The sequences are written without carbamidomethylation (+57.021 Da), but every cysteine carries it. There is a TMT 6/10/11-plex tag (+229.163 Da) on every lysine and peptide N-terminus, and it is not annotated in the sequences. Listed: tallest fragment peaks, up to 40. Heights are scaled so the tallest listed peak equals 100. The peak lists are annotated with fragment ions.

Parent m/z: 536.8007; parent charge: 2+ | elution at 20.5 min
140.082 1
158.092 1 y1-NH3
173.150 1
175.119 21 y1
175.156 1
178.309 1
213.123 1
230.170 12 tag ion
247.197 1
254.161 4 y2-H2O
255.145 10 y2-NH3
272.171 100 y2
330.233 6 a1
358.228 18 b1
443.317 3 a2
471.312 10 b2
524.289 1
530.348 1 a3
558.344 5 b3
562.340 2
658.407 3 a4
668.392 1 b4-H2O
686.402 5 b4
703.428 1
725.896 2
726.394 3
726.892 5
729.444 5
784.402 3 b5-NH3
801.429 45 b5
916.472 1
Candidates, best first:
1) QLSQDPR (confident, 99%)
Modifications: only the fixed ones
Chemical formula: C42[13C]4H78N13[15N]O15
Precursor mass error: -0.7 ppm
Bonds covered: 6 of 6
Protein: Transmembrane protein 14C (Tmem14c, Q9CQN6)
Location: 55-61
Taxon: Mus musculus
Termini: one end was not made by the enzyme

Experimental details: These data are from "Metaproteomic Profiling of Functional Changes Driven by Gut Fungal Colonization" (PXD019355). Sample organism: Mus musculus. Conditions of this sample: material: jejunal tissue. Digestion enzyme: trypsin. The spectra come from Orbitrap Fusion Lumos, and fragmentation was by HCD.